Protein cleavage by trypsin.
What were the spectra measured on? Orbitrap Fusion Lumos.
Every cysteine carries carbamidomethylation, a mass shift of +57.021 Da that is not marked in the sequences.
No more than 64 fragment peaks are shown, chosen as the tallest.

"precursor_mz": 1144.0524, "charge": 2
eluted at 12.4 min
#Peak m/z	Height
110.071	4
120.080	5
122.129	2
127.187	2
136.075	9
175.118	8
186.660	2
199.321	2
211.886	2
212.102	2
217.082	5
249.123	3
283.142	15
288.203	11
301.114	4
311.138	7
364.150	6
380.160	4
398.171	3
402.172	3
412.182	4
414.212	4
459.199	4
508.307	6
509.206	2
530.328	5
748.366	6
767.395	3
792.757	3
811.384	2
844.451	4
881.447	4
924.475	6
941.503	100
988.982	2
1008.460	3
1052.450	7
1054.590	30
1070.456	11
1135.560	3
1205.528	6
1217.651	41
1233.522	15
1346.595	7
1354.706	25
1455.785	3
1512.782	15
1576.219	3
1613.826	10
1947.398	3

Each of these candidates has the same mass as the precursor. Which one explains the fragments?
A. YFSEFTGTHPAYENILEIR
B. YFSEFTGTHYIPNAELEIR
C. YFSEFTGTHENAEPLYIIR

Answer: B
How many b and y ions does each candidate match? 12 for A, 16 for B and 11 for C.

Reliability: 0.99
Assigned peaks:
| m/z | ion |
|---|---|
| 110.071 | imm. H |
| 120.080 | imm. F |
| 136.075 | imm. Y |
| 175.118 | y1 |
| 212.102 | internal PN |
| 217.082 | internal SE |
| 249.123 | internal FT |
| 283.142 | a2 |
| 288.203 | y2 |
| 311.138 | b2 |
| 364.150 | internal FSE |
| 380.160 | b3-18 |
| 398.171 | b3 |
| 412.182 | internal PNAE |
| 414.212 | internal HYI |
| 459.199 | internal GTHY |
| 509.206 | b4-18 |
| 530.328 | y4 |
| 844.451 | y7 |
| 924.475 | y8-17 |
| 941.503 | y8 |
| 988.982 | y17^2 |
| 1052.450 | b9-18 |
| 1054.590 | y9 |
| 1070.456 | b9 |
| 1205.528 | a10 |
| 1217.651 | y10 |
| 1233.522 | b10 |
| 1346.595 | b11 |
| 1354.706 | y11 |
| 1512.782 | y13 |
| 1613.826 | y14 |